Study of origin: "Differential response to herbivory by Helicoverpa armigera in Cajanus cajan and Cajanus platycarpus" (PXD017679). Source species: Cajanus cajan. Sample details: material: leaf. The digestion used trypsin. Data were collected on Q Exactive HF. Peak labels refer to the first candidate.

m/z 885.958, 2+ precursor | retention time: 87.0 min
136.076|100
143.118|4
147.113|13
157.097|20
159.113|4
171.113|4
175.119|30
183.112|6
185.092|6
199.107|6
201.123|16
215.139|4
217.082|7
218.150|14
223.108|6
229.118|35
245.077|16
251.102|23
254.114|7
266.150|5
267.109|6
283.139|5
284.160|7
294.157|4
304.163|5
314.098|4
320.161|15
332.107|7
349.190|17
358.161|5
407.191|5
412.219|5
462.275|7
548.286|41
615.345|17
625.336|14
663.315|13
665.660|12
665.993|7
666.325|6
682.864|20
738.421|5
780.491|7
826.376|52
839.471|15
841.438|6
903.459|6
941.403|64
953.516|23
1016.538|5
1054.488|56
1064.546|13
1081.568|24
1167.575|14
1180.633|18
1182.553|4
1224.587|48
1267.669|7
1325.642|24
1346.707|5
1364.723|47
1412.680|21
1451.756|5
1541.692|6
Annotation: 136.076 Imm-Y, 147.113 y(1), 157.097 b(2), 201.123 y(2)-NH3, 218.150 y(2), 266.150 PSV-H2O internal, 284.160 PSV internal, 320.161 b(3), 349.190 y(3), 407.191 b(4), 412.219 PSVQ internal, 462.275 y(4), 625.336 y(5), 682.864 y(12)++, 738.421 y(6), 839.471 y(7), 953.516 y(8), 1064.546 y(9)-NH3, 1081.568 y(9), 1180.633 y(10), 1267.669 y(11), 1346.707 y(12)-H2O, 1364.723 y(12), 1451.756 y(13)
Candidates:
* GVYSPSVQNTLYLMAK, almost certain, 99%
Monoisotopic mass: 1769.9022 Da
Backbone bonds with an ion: 14 of 15
Protein: Uricase (KK1_006267, A0A151U2U9)
Taxon: Cajanus cajan
Neutral mass: 1769.901 Da
Specificity: one end was not made by the enzyme
Order taken from the database: G1-V2